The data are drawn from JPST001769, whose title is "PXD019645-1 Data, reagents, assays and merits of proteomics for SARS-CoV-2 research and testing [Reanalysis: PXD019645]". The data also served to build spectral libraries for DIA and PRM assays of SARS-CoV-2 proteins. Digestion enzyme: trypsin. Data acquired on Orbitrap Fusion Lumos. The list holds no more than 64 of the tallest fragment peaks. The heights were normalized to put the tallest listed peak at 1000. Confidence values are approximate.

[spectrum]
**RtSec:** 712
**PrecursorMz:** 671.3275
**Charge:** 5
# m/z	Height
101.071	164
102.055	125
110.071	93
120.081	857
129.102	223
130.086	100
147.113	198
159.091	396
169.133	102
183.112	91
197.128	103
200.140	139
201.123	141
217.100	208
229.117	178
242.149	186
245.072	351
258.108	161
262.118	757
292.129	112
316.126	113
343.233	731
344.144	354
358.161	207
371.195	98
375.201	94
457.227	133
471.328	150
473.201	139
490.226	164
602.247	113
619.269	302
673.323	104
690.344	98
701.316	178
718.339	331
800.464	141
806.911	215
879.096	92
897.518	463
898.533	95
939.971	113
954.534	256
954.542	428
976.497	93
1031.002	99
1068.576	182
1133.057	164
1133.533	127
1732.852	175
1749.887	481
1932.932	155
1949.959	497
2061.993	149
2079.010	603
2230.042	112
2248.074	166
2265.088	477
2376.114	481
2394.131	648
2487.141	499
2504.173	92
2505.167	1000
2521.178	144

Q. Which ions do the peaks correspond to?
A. y1+ 147.113, y3+ 343.233, y4+ 471.328, y7+ 800.464, y8+ 897.518, y9+ 954.534, y10+ 1068.576, y15++ 806.911, y16+ 1749.887, y17++ 939.971, y18+ 1949.959, y19+ 2079.010, y20+ 2265.088, y20++ 1133.057, y21+ 2394.131, y23+++ 879.096, b2+ 262.118, b3+ 375.201, b4+ 490.226, b5+ 619.269, b6+ 718.339, y1-H2O+ 129.102, y1-NH3+ 130.086, y16-NH3+ 1732.852, y18-NH3+ 1932.932, y19-NH3+ 2061.993, y19-H2O++ 1031.002, y20-NH3+ 2248.074, y21-H2O+ 2376.114, y22-H2O+ 2504.173, y22-NH3+ 2505.167, b4-NH3+ 473.201, b5-NH3+ 602.247, b6-NH3+ 701.316, a6+ 690.344, PV-CO internal 169.133, PV internal 197.128, ID-CO internal 201.123, ID internal 229.117, LQ internal 242.149, QE internal 258.108, EW internal 316.126, DEV internal 344.144, IDE internal 358.161, LQE internal 371.195, IDEV internal 457.227, imm. Q 101.071, imm. E 102.055, imm. H 110.071, imm. F 120.081, imm. W 159.091

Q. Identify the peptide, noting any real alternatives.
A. FNIDEVLQEWEAEHGKEETNGPSNQKPVK (prob. 0.99)

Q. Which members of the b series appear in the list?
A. b2, b3, b4, b5 and b6.